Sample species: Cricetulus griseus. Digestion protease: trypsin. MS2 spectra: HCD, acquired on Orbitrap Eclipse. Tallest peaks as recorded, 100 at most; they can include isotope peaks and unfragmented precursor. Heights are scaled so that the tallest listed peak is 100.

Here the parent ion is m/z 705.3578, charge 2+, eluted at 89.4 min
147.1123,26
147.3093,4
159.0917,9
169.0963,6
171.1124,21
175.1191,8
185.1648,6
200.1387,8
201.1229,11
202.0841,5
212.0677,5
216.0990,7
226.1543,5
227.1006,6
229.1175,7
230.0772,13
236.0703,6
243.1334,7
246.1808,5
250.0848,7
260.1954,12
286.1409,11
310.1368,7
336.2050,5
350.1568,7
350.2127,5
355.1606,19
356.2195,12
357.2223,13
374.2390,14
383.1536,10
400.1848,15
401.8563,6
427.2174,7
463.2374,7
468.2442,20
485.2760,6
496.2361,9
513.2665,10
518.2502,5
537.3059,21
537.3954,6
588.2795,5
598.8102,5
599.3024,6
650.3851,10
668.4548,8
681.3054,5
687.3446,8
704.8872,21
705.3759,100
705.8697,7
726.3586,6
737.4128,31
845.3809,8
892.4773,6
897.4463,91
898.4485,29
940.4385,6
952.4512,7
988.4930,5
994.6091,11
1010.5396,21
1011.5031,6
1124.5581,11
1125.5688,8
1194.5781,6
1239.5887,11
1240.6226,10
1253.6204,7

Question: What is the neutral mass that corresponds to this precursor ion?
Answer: It comes to 1408.701 Da, via (m/z − 1.00728) × 2.

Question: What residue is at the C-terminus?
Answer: K, lysine.

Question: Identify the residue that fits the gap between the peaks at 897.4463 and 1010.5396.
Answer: Observed 113.0933, residue mass 113.0841, matched to leucine or isoleucine (L/I).

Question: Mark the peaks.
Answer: y1 at 147.1123; b2 at 171.1124; internal-SI at 201.1229; internal-LD at 229.1175; internal-DN at 230.0772; y2 at 260.1954; b3 at 286.1409; y3 at 374.2390; b4-NH3 at 383.1536; b4 at 400.1848; b5-NH3 at 496.2361; b5 at 513.2665; y4 at 537.3059; y5 at 650.3851; y6 at 737.4128; y7 at 897.4463; y7 M+1 at 898.4485; y8 at 1010.5396; y9 at 1124.5581; y9 M+1 at 1125.5688; y10 at 1239.5887

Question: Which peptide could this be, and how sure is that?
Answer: GLDNIC[+57.0215]SIYNLK
How sure: near certain, 99%
Close rivals: none close

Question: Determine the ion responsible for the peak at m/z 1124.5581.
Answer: m/z: 1124.5581 | Ion: y9 | Description: the last 9 residues (NICSIYNLK), charge 1+

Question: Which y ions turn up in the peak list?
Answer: y1, y2, y3, y4, y5, y6, y7, y8, y9 and y10.

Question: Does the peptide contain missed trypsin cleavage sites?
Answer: None.